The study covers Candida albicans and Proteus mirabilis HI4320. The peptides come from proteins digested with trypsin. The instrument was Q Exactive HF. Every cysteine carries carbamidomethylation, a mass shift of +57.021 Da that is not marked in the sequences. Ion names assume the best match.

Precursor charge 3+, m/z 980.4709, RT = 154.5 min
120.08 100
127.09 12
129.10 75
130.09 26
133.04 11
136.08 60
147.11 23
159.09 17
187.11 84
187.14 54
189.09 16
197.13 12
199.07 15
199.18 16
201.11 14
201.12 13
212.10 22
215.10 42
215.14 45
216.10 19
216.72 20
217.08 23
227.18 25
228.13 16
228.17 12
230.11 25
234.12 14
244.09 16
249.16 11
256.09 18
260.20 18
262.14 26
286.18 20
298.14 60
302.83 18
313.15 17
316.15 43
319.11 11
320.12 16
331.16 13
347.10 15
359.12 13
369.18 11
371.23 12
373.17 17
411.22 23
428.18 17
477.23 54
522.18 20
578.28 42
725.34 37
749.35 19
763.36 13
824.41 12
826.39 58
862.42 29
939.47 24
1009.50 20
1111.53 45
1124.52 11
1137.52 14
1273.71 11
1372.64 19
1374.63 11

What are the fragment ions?
120.08 -> imm F, 129.10 -> y1-H2O, 130.09 -> y1-NH3, 136.08 -> imm Y, 147.11 -> y1, 228.17 -> b2, 230.11 -> y4-H2O(2+), 262.14 -> y2, 313.15 -> internal-TQT-H2O, 320.12 -> internal-FGD, 331.16 -> internal-TQT, 359.12 -> internal-DDQ, 373.17 -> y3-NH3, 477.23 -> y4, 522.18 -> internal-DDQY, 578.28 -> y5, 725.34 -> y6, 749.35 -> b6, 826.39 -> y7, 862.42 -> b7, 939.47 -> y8, 1009.50 -> b8, 1111.53 -> y10, 1124.52 -> b9, 1372.64 -> y12

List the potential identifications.
VKDDQYLFDTQTLNFGDITFTSQDK
Conf.: secure, 99%